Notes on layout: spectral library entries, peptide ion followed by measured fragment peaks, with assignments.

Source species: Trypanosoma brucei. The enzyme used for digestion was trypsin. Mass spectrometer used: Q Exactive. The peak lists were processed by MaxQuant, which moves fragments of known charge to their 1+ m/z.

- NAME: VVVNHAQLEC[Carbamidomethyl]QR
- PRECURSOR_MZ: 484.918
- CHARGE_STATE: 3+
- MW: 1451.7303
m/e | Height % | ion
:--- | :--- | :---
102.0553 | 11 | immonium E
110.0717 | 45 | immonium H
120.0811 | 11 | 
129.1026 | 58 | 
136.0759 | 22 | 
147.1126 | 11 | 
171.1494 | 100 | a2
175.1192 | 31 | y1
181.0610 | 12 | 
199.1445 | 33 | b2
209.1042 | 11 | HA internal
240.1344 | 27 | 
252.1093 | 14 | NH internal
351.1776 | 20 | VNH internal
375.1994 | 10 | 
422.2099 | 11 | 
444.7173 | 10 | 
463.2069 | 14 | y3
475.2524 | 10 | 
475.7995 | 16 | 
480.2575 | 20 | 
538.2591 | 22 | 
568.2734 | 11 | 
592.2516 | 28 | y4
611.2966 | 58 | 
705.3358 | 34 | y5
708.3657 | 38 | 
710.3653 | 51 | 
833.3929 | 58 | y6
904.4308 | 75 | y7
968.4879 | 12 | 
1041.4884 | 69 | y8
1103.4674 | 10 | 
1121.4821 | 10 | 
1138.5070 | 11 | y9-NH3
1155.5306 | 33 | y9
1173.5259 | 10 | 
1237.5800 | 31 | y10-NH3
1254.6013 | 45 | y10
1353.6686 | 30 | y11
$$$$
Confidence: high

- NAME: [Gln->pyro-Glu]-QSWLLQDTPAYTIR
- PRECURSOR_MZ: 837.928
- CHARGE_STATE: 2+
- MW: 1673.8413
m/e | Height % | ion
:--- | :--- | :---
102.0552 | 15 | 
110.0719 | 29 | 
120.0810 | 74 | 
129.1024 | 53 | 
133.0614 | 12 | 
136.0756 | 58 | immonium Y
147.1130 | 48 | 
159.0919 | 70 | immonium W
162.2883 | 11 | 
171.1129 | 17 | 
173.1290 | 15 | 
175.1074 | 52 | 
175.1204 | 22 | y1
199.1803 | 15 | 
203.1022 | 26 | 
215.1390 | 14 | 
242.1502 | 19 | 
260.1971 | 14 | 
347.1573 | 20 | 
367.1374 | 18 | b3-H2O
385.1502 | 75 | b3
416.1773 | 27 | 
434.1910 | 27 | 
470.2416 | 24 | a4
498.2336 | 21 | b4
539.2064 | 15 | 
579.2445 | 23 | 
597.2539 | 19 | 
720.4015 | 55 | y6
763.3173 | 19 | 
821.4403 | 24 | y7
936.4740 | 75 | y8
1064.5288 | 74 | y9
1065.5129 | 13 | 
1077.5139 | 100 | 
1078.4946 | 60 | 
1079.5198 | 18 | 
1240.5616 | 17 | 
1558.6840 | 32 | 
1559.6735 | 65 | 
$$$$
Confidence: high

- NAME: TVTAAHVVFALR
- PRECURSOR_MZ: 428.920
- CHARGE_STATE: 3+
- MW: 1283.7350
m/e | Height % | ion
:--- | :--- | :---
101.0716 | 12 | 
102.0556 | 8 | 
110.0719 | 32 | immonium H
120.0813 | 20 | immonium F
123.1173 | 13 | 
128.1074 | 8 | 
129.1027 | 21 | 
136.0759 | 9 | 
143.0942 | 9 | 
145.0975 | 8 | TA-CO internal
147.1131 | 12 | 
173.0928 | 10 | TA internal
173.1288 | 100 | a2
175.1194 | 32 | y1
201.1240 | 16 | b2
202.1080 | 12 | 
209.1041 | 10 | AH internal
216.1233 | 20 | 
228.0986 | 11 | 
359.0289 | 9 | 
381.1884 | 13 | TAAH internal
403.2308 | 9 | 
417.2453 | 13 | 
498.3418 | 28 | 
499.3022 | 29 | 
506.3105 | 20 | y4
514.2599 | 8 | 
530.3322 | 11 | 
569.3649 | 14 | 
575.3420 | 9 | 
605.3787 | 57 | y5
627.3459 | 9 | 
682.4630 | 8 | 
700.4120 | 9 | 
704.4470 | 49 | y6
841.5059 | 46 | y7
912.5422 | 18 | y8
983.5888 | 8 | y9
1066.6625 | 25 | 
1084.6298 | 27 | y10
$$$$
Confidence: high

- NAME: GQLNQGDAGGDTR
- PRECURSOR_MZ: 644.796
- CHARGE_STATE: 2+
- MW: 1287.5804
m/e | Height % | ion
:--- | :--- | :---
110.0715 | 10 | 
129.1024 | 13 | 
141.0659 | 20 | 
141.1022 | 8 | 
169.0611 | 23 | b2-NH3
175.1192 | 17 | y1
186.0875 | 92 | b2
276.1668 | 79 | y2
461.0957 | 14 | 
481.6524 | 10 | 
497.1032 | 16 | 
498.2770 | 10 | 
505.2343 | 29 | y5
513.3391 | 18 | 
537.4446 | 15 | 
538.2988 | 25 | 
540.5629 | 14 | 
557.0870 | 13 | 
571.1922 | 23 | 
572.2563 | 16 | 
576.2731 | 47 | y6
584.5405 | 13 | 
592.3015 | 25 | 
593.7264 | 14 | 
597.6650 | 16 | 
626.2686 | 19 | 
685.0695 | 6 | 
691.2991 | 16 | y7
748.3227 | 70 | y8
859.3552 | 16 | y9-NH3
875.4389 | 50 | 
875.4495 | 20 | 
876.3755 | 29 | y9
946.4790 | 6 | 
955.3760 | 8 | 
990.4268 | 50 | y10
1043.5280 | 14 | 
1103.4980 | 23 | y11
1286.5758 | 100 | 
1288.6001 | 26 | 
$$$$
Confidence: high

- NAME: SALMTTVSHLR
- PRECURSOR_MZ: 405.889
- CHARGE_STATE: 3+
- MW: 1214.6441
m/e | Height % | ion
:--- | :--- | :---
104.0534 | 23 | immonium M
110.0719 | 16 | immonium H
120.0813 | 39 | 
129.1026 | 18 | 
130.0867 | 18 | 
131.0819 | 96 | a2
136.0761 | 23 | 
143.1184 | 11 | 
147.1130 | 19 | 
157.1339 | 13 | 
159.0769 | 38 | b2
169.1339 | 47 | 
173.1289 | 34 | TV-CO internal
175.1202 | 17 | y1
183.1132 | 9 | TV-H2O internal
185.0926 | 11 | 
201.1239 | 18 | TV internal
205.1010 | 10 | 
217.1374 | 30 | LM-CO internal
229.1182 | 9 | 
230.0776 | 21 | 
234.1239 | 10 | 
245.1324 | 10 | LM internal
262.6817 | 25 | 
288.2039 | 10 | y2
319.1727 | 9 | 
425.2617 | 11 | y3
512.2952 | 70 | y4
611.3632 | 52 | y5
613.3784 | 37 | 
621.2870 | 10 | 
694.3973 | 9 | y6-H2O
712.4119 | 66 | y6
726.4640 | 31 | 
813.4595 | 100 | y7
873.5334 | 14 | 
926.4896 | 9 | y8-H2O
944.5000 | 20 | y8
987.5686 | 11 | 
1102.5977 | 24 | 
$$$$
Confidence: high